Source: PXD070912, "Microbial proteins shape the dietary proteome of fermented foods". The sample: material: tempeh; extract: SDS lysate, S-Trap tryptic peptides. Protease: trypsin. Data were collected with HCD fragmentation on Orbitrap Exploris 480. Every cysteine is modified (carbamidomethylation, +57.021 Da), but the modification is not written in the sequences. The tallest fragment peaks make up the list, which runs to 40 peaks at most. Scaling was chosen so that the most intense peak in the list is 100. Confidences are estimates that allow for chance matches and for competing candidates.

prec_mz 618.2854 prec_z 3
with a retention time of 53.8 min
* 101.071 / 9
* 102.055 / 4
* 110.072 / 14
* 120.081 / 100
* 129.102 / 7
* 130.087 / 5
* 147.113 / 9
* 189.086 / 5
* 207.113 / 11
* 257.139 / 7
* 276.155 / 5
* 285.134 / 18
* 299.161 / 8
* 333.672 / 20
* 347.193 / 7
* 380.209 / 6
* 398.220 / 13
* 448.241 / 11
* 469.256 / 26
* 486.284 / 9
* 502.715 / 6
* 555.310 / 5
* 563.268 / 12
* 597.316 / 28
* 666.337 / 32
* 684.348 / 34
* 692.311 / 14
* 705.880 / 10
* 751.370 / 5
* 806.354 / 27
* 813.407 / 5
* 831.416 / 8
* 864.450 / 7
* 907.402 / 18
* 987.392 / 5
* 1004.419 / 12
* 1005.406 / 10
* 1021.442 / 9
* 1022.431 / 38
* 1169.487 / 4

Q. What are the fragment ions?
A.
m/z 101.071: Imm-Q
m/z 102.055: Imm-E
m/z 110.072: Imm-H
m/z 120.081: Imm-F
m/z 129.102: y1-H2O
m/z 130.087: y1-NH3
m/z 147.113: y1
m/z 257.139: a2
m/z 276.155: y2
m/z 285.134: b2
m/z 299.161: b5++
m/z 333.672: b6-H2O++
m/z 347.193: y3
m/z 380.209: b3-H2O
m/z 398.220: b3
m/z 448.241: y4
m/z 469.256: b4
m/z 502.715: y9-H2O++
m/z 563.268: y5
m/z 597.316: b5
m/z 666.337: b6-H2O
m/z 684.348: b6
m/z 692.311: y6
m/z 806.354: y7
m/z 813.407: b7-H2O
m/z 831.416: b7
m/z 907.402: y8
m/z 1004.419: y9-H2O
m/z 1005.406: y9-NH3
m/z 1022.431: y9
m/z 1169.487: y10

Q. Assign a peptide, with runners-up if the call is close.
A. {"HFLAQSFN[Deamidated]TNEDTAEK": "90%", "HFLAQSFNTNEDTAEK selected as M+1": "5%"}
Deamidation and a 13C precursor both add about 1 Da.

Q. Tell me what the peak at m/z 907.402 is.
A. m/z 907.402: y8, the last 8 residues (TNEDTAEK), charge 1+.